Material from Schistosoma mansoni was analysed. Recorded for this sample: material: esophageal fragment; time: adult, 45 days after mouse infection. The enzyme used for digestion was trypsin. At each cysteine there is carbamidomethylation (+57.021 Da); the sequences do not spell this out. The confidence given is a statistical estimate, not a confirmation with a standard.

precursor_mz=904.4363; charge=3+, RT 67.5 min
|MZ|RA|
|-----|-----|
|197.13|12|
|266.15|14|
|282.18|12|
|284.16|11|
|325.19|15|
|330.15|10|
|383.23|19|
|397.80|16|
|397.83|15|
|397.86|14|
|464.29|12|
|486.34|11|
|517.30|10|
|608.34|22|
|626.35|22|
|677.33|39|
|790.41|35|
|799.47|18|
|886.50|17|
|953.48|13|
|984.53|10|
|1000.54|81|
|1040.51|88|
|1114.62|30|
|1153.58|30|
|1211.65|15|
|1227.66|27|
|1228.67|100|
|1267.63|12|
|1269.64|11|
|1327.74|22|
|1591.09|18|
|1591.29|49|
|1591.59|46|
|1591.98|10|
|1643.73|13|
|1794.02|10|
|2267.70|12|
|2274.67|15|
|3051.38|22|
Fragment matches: 517.30 (y4), 677.33 (y5 +C), 790.41 (y6 +L), 953.48 (y7 +Y), 1040.51 (y8 +S), 1267.63 (y10 +NL), 1643.73 (y13 +CSE), 626.35 (b6), 197.13 (b2-H2O), 325.19 (b3-H2O), 608.34 (b6-H2O), 266.15 (int(PSV-H2O)), 284.16 (int(PSV)), 330.15 (int(PMT))
Possible peptides:
1. LTQPSVPMTICSENLSYLCEQIK, 0.90
Chemical formula: C116H191N29O39S3
Calculated monoisotopic mass: 2710.3016 Da
Precursor error: -5.4 ppm
Intensity explained: 33%
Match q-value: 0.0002
Measured neutral mass: 2710.287 Da
Order not fixed by the main ion series: L1-V6, P7-I10, C11-E13, N14-L15, E20-K23